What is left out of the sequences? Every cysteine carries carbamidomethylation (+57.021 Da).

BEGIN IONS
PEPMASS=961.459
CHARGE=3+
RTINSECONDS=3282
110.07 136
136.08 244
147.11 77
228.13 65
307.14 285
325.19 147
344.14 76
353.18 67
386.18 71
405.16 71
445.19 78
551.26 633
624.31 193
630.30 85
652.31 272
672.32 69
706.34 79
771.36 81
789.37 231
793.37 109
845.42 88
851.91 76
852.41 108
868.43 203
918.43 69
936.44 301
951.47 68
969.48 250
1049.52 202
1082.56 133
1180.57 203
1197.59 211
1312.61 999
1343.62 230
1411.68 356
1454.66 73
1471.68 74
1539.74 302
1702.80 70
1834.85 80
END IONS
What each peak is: H immonium = 110.07, Y immonium = 136.08, y1 = 147.11, internal VQ = 228.13, y2 = 307.14, a4 = 325.19, internal LDD = 344.14, b4 = 353.18, y6-H2O 2+ = 386.18, internal PFC = 405.16, internal TLDD = 445.19, y4 = 551.26, b6 = 624.31, y5 = 652.31, y10 2+ = 672.32, b13 2+ = 706.34, y6-H2O = 771.36, y6 = 789.37, b15 2+ = 851.91, b15 2+ 13C = 852.41, b8 = 868.43, y7-H2O = 918.43, y7 = 936.44, b9-H2O = 951.47, b9 = 969.48, y8 = 1049.52, b10 = 1082.56, y9 = 1180.57, b11 = 1197.59, b12 = 1312.61, y10 = 1343.62, b13 = 1411.68, y11-NH3 = 1454.66, y11 = 1471.68, b14 = 1539.74, b15 = 1702.80
Interpretation: [-17.0265]-QAGIDRPFTLDDVQYMIFHTPFCK [very high, 99%]
Mods: cyclisation to pyroglutamate on the N-terminus
Formula: C132H192N32O37S2
Share of listed intensity explained: 95%
Bond coverage: 17 of 23
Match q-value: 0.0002
From protein: Hydroxymethylglutaryl-CoA synthase, mitochondrial (HMGCS2, Q2KIE6)
Residues: 283-306
Taxon: Bos taurus
Measured neutral mass: 2881.355 Da
Stretches of unproven order: Q1-I4, D5-R6, P7-F8, P21-F22

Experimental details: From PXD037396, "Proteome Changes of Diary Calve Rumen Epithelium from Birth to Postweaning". organism=Bos taurus. Experimental condition: strain: Holstein; material: rumen epithelium. enzyme=trypsin. The spectra come from Q Exactive HF, and fragmentation was by HCD.